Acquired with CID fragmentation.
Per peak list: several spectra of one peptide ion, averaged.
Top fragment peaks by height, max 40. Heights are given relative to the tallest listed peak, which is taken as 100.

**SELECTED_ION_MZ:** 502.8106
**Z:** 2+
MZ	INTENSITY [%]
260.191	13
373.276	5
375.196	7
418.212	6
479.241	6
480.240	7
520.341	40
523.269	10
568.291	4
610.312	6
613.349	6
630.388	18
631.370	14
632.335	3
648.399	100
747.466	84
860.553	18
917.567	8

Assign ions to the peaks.
648.40: y5
747.47: y6
520.34: y4
860.55: y7
631.37: y5-NH3
260.19: y2
917.57: y8
375.20: internal VQF
373.28: y3
632.34: b6

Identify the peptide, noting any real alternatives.
SGLVQFLLK
Chance of being right: 99%

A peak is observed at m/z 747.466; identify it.
You are looking at y6 at m/z 747.466, which corresponds to the last 6 residues (VQFLLK), charge 1+.